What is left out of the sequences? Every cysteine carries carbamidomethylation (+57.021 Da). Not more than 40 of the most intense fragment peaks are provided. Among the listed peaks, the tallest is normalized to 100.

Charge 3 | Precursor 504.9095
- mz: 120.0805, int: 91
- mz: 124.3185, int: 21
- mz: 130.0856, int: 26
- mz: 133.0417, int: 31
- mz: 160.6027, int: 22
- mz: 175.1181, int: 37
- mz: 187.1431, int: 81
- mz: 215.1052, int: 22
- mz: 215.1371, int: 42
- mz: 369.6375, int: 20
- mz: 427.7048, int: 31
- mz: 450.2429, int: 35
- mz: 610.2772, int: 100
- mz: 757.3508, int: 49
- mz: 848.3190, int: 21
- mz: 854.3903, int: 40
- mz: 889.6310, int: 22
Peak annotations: 175.1181 is y_1, 450.2429 is y_3, 610.2772 is y_4, 757.3508 is y_5, 854.3903 is y_6, 427.7048 is y_6++, 215.1371 is b_2, 187.1431 is a_2, 120.0805 is F immonium, 133.0417 is C(cam) immonium
Possible identities:
* TLIDSEPFCFQR - almost certain
Mods: only the fixed ones; Monoisotopic mass: 1511.7079 Da; Precursor error: -0.8 ppm; Intensity explained: 78%; Cleavages seen: 6 of 11; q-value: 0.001; Protein: F-box domain-containing protein (fbxa-215, A0A8S4Q9N7); Location: 135-146; Organism: Caenorhabditis elegans; Residues whose order the peaks leave open: T1-L2, I3-E6, F10-Q11

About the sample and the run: The sample originates from Caenorhabditis elegans. The sample: material: embryos; treatment: heat stress (26 °C); extract: GFP-Trap immunoprecipitation. The peptides result from digestion with trypsin. The instrument in this experiment was Orbitrap Exploris 480; ions were fragmented by HCD.